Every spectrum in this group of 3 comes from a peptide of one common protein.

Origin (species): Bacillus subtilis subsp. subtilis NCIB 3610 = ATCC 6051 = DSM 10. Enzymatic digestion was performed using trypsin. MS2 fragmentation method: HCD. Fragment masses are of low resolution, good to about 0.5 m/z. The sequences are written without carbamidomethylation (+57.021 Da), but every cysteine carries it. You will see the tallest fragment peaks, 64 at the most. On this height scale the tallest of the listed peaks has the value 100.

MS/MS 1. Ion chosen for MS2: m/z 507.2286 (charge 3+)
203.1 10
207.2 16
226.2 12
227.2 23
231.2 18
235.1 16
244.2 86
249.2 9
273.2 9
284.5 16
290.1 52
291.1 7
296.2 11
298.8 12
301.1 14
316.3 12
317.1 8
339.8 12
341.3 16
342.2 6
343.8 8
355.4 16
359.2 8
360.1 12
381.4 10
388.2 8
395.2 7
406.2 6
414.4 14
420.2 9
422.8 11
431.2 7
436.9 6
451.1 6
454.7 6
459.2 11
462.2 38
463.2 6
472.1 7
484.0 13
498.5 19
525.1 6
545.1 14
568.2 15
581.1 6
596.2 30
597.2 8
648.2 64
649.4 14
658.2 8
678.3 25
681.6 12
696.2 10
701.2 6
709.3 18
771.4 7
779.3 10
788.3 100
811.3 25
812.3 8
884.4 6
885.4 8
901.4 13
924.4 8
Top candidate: ASHYHLYWGDDR
Certainty: confident, 99%
Peak identities:
| m/z | ion |
|---|---|
| 203.1 | y3^2+ |
| 290.1 | y2 |
| 296.2 | b3 |
| 298.8 | b5^2+ |
| 355.4 | b6^2+ |
| 388.2 | y3-NH3 |
| 406.2 | y6^2+ |
| 431.2 | a4 |
| 436.9 | b7^2+ |
| 459.2 | b4 |
| 462.2 | y4 |
| 463.2 | y4 isotope |
| 568.2 | a5 |
| 596.2 | b5 |
| 597.2 | b5 isotope |
| 648.2 | y5 |
| 649.4 | y5 isotope |
| 681.6 | y10^2+ |
| 709.3 | b6 |
| 811.3 | y6 |
| 812.3 | y6 isotope |
| 924.4 | y7 |

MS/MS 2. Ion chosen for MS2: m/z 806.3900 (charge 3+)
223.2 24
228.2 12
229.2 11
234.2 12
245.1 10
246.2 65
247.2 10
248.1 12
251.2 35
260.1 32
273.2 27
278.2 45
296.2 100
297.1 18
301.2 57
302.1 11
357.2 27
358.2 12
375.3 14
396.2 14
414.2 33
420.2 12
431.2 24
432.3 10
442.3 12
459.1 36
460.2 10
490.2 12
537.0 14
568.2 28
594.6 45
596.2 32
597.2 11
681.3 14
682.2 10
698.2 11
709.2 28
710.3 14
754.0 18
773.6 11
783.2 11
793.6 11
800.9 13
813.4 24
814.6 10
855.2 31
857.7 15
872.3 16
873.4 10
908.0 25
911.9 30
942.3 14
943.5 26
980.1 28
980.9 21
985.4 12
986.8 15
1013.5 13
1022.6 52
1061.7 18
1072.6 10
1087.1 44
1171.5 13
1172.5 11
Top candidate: ASHYHLYWGDDREALLDEVK
Certainty: confident, 99%
Peak identities:
| m/z | ion |
|---|---|
| 228.2 | y2-H2O |
| 246.2 | y2 |
| 278.2 | b3-H2O |
| 296.2 | b3 |
| 357.2 | y3-H2O |
| 375.3 | y3 |
| 431.2 | a4 |
| 459.1 | b4 |
| 460.2 | b4 isotope |
| 490.2 | y4 |
| 537.0 | y9^2+ |
| 568.2 | a5 or b14^3+ |
| 594.6 | y10^2+ |
| 596.2 | b5 |
| 597.2 | b5 isotope |
| 709.2 | b6 |
| 710.3 | b6 isotope |
| 754.0 | y18^3+ |
| 773.6 | y13^2+ |
| 855.2 | y14^2+ |
| 872.3 | b7 |
| 873.4 | b7 isotope |
| 908.0 | b15^2+ |
| 911.9 | y15^2+ |
| 980.1 | y16^2+ |
| 1061.7 | y17^2+ |
| 1072.6 | y9 |

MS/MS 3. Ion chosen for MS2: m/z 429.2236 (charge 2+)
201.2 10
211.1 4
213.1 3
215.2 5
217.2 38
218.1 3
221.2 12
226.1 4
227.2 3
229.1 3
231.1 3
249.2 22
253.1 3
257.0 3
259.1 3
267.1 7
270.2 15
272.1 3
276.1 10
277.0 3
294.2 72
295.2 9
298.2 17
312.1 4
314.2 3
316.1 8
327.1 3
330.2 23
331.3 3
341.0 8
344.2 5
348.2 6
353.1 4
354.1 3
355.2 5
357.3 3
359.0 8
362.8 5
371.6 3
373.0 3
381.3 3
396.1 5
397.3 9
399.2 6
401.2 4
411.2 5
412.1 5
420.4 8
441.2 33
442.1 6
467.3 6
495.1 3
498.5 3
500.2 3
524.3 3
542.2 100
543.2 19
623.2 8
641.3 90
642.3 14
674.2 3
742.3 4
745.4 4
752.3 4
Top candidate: DTVTFFK
Certainty: confident, 99%
Peak identities:
| m/z | ion |
|---|---|
| 217.2 | b2 |
| 276.1 | y2-H2O |
| 294.2 | y2 |
| 298.2 | b3-H2O |
| 316.1 | b3 |
| 399.2 | b4-H2O |
| 420.4 | p-H2O^2+ |
| 441.2 | y3 |
| 442.1 | y3 isotope |
| 524.3 | y4-H2O |
| 542.2 | y4 |
| 543.2 | y4 isotope |
| 641.3 | y5 |
| 642.3 | y5 isotope |
| 742.3 | y6 |

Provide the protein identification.
Probable metal-binding protein YrpE (yrpE, O05410).

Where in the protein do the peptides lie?
DTVTFFK (149-155), ASHYHLYWGDDR (210-221), ASHYHLYWGDDREALLDEVK (210-229).

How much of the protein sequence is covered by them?
Coverage 11% (27/251 residues).